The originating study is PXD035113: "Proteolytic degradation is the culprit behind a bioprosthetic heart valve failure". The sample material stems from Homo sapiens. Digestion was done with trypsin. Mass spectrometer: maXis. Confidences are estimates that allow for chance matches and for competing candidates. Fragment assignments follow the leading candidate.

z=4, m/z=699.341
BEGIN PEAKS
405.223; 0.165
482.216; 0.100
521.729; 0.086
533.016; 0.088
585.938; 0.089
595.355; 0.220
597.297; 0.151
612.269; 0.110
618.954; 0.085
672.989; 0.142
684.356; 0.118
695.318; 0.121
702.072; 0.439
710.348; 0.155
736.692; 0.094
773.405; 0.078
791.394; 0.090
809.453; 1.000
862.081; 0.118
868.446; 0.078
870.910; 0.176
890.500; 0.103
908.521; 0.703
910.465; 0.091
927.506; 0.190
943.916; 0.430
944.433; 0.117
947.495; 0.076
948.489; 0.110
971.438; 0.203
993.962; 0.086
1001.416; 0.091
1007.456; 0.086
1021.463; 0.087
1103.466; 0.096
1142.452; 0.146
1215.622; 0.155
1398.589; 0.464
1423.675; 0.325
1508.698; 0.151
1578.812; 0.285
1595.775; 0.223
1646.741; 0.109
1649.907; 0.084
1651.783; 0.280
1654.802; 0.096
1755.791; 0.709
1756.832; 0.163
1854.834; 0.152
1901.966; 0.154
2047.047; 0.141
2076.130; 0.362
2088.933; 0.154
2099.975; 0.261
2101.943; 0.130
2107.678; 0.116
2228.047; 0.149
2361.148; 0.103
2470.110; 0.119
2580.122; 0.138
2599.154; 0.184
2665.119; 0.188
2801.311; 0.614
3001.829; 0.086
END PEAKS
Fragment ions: no assignments
Putative IDs: no reliable match